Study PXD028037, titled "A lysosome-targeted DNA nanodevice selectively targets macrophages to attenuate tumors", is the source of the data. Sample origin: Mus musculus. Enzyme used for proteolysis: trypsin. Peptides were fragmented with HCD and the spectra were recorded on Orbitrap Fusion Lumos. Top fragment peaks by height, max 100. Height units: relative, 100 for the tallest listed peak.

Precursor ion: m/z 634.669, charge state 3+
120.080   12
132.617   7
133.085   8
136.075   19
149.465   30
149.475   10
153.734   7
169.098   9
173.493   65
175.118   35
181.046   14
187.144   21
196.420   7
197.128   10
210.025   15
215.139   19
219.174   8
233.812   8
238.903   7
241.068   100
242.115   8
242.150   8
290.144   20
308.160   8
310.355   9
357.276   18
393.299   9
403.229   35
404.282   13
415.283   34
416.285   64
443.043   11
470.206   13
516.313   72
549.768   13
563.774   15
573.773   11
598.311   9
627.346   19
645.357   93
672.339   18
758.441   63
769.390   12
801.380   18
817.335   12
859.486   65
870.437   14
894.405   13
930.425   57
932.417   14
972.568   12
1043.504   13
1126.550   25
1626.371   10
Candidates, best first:
1) IPASMTAEELTLEILDR (0.99)
Mods: none; Calculated monoisotopic mass: 1900.9816 Da; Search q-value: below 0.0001; Stretches of unproven order: I1-A7
Identified fragments: 175.118 [y1], 290.144 [y2], 403.229 [y3], 516.313 [y4], 645.357 [y5], 758.441 [y6], 859.486 [y7], 972.568 [y8], 672.339 [b7], 801.380 [b8], 930.425 [b9], 1043.504 [b10], 627.346 [y5-H2O], 1126.550 [b11-H2O], 169.098 [int(PA)], 187.144 [int(LT-CO)], 197.128 [int(LT-H2O)], 215.139 [int(LT)]